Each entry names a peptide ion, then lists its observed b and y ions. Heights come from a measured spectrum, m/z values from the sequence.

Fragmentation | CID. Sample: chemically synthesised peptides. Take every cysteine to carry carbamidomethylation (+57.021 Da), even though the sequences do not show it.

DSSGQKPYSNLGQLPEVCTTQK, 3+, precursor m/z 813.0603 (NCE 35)
```text
peak 376.22 I=1 y3
peak 475.18 I=2 b5
peak 477.27 I=2 y4
peak 481.73 I=26 y8++
peak 532.74 I=1 b10++
peak 538.28 I=8 y9++
peak 589.28 I=5 b11++
peak 602.31 I=3 y10++
peak 603.27 I=5 b6
peak 617.79 I=2 b12++
peak 630.82 I=3 y11++
peak 637.30 I=8 y5
peak 681.82 I=21 b13++
peak 687.36 I=3 y12++
peak 700.33 I=3 b7
peak 736.37 I=8 y6
peak 738.36 I=93 b14++
peak 744.38 I=3 y13++
peak 786.89 I=5 b15++
peak 787.90 I=4 y14++
peak 851.41 I=3 b16++
peak 863.39 I=3 b8
peak 865.41 I=3 y7
peak 869.43 I=1 y15++
peak 900.94 I=12 b17++
peak 917.95 I=4 y16++
peak 950.42 I=2 b9
peak 962.46 I=100 y8
peak 980.96 I=4 b18++
peak 982.00 I=4 y17++
peak 1031.48 I=4 b19++
peak 1046.03 I=2 y18++
peak 1064.46 I=3 b10
peak 1074.54 I=2 y19++
peak 1075.55 I=9 y9
peak 1082.00 I=2 b20++
peak 1118.06 I=1 y20++
peak 1146.03 I=3 b21++
peak 1177.55 I=3 b11
peak 1203.60 I=3 y10
peak 1234.57 I=4 b12
peak 1260.63 I=3 y11
peak 1362.63 I=3 b13
peak 1475.71 I=8 b14
```

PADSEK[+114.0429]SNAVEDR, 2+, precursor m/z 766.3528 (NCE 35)
```text
peak 284.12 I=22 b3
peak 290.15 I=26 y2
peak 371.16 I=9 b4
peak 371.67 I=4 b6++
peak 419.19 I=43 y3
peak 472.21 I=2 b8++
peak 500.20 I=15 b5
peak 516.76 I=7 y8++
peak 518.26 I=40 y4
peak 557.26 I=4 b10++
peak 581.28 I=1 y9++
peak 589.29 I=32 y5
peak 624.79 I=10 y10++
peak 682.31 I=38 y11++
peak 703.34 I=44 y6
peak 717.83 I=26 y12++
peak 742.34 I=53 b6
peak 790.37 I=100 y7
peak 829.37 I=17 b7
peak 943.41 I=10 b8
peak 1014.45 I=22 b9
peak 1032.51 I=63 y8
peak 1113.52 I=34 b10
peak 1161.55 I=16 y9
peak 1242.56 I=18 b11
peak 1248.58 I=22 y10
peak 1357.59 I=15 b12
peak 1363.61 I=11 y11
peak 1434.65 I=3 y12
```

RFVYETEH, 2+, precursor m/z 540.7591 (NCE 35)
```text
peak 156.08 I=16 y1
peak 258.11 I=3 y4++
peak 285.12 I=6 y2
peak 348.18 I=2 b5++
peak 386.17 I=15 y3
peak 389.17 I=2 y6++
peak 403.25 I=12 b3
peak 462.71 I=3 y7++
peak 463.22 I=3 b7++
peak 515.21 I=4 y4
peak 566.31 I=7 b4
peak 678.27 I=9 y5
peak 695.35 I=28 b5
peak 777.34 I=1 y6
peak 796.40 I=7 b6
peak 924.41 I=2 y7
peak 925.44 I=100 b7
```

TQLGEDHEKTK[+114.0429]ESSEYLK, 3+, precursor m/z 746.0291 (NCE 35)
```text
peak 230.11 I=7 b2
peak 343.20 I=4 b3
peak 391.18 I=1 b7++
peak 400.22 I=1 b4
peak 423.26 I=4 y3
peak 428.21 I=1 y7++
peak 519.75 I=2 b9++
peak 529.26 I=1 b5
peak 549.28 I=2 y8++
peak 552.30 I=2 y4
peak 570.27 I=3 b10++
peak 599.80 I=7 y9++
peak 639.33 I=4 y5
peak 644.29 I=5 b6
peak 663.85 I=9 y10++
peak 691.34 I=6 b11++
peak 726.37 I=7 y6
peak 728.37 I=34 y11++
peak 755.86 I=2 b12++
peak 781.35 I=3 b7
peak 796.90 I=15 y12++
peak 799.38 I=2 b13++
peak 854.41 I=8 y13++
peak 855.41 I=9 y7
peak 907.41 I=5 b15++
peak 910.39 I=4 b8
peak 918.93 I=7 y14++
peak 947.44 I=64 y15++
peak 988.95 I=7 b16++
peak 1003.99 I=100 y16++
peak 1038.49 I=3 b9
peak 1045.49 I=15 b17++
peak 1097.55 I=2 y8
peak 1198.59 I=3 y9
peak 1326.69 I=1 y10
```

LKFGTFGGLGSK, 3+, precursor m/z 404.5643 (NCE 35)
```text
peak 147.11 I=2 y1
peak 202.63 I=5 y4++
peak 231.14 I=4 y5++
peak 234.14 I=2 y2
peak 242.19 I=24 b2
peak 259.65 I=21 y6++
peak 274.17 I=6 b5++
peak 291.17 I=39 y3
peak 333.18 I=81 y7++
peak 347.70 I=25 b6++
peak 376.21 I=6 b7++
peak 383.71 I=22 y8++
peak 389.25 I=2 b3
peak 446.28 I=1 b4
peak 461.27 I=31 y5
peak 485.75 I=100 y10++
peak 518.29 I=88 y6
peak 547.32 I=14 b5
peak 549.80 I=71 y11++
peak 665.36 I=13 y7
peak 694.39 I=12 b6
peak 751.41 I=4 b7
peak 766.41 I=2 y8
peak 808.44 I=2 b8
```

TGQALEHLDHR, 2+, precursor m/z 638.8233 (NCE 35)
```text
peak 287.14 I=3 b3
peak 312.18 I=70 y2
peak 358.17 I=3 b4
peak 427.20 I=5 y3
peak 460.24 I=2 y7++
peak 471.26 I=3 b5
peak 495.76 I=5 y8++
peak 540.29 I=7 y4
peak 551.77 I=2 b10++
peak 559.79 I=4 y9++
peak 588.30 I=4 y10++
peak 600.30 I=5 b6
peak 677.35 I=23 y5
peak 737.36 I=7 b7
peak 806.39 I=19 y6
peak 850.44 I=11 b8
peak 919.47 I=12 y7
peak 965.47 I=100 b9
peak 990.51 I=7 y8
peak 1102.53 I=7 b10
```

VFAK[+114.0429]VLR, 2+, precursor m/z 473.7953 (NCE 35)
```text
peak 175.12 I=24 y1
peak 247.14 I=28 b2
peak 288.20 I=49 y2
peak 315.21 I=2 y4++
peak 318.18 I=7 b3
peak 350.73 I=34 y5++
peak 387.27 I=29 y3
peak 424.26 I=45 y6++
peak 560.32 I=10 b4
peak 629.41 I=23 y4
peak 659.39 I=18 b5
peak 700.45 I=100 y5
peak 772.47 I=22 b6
peak 847.51 I=6 y6
```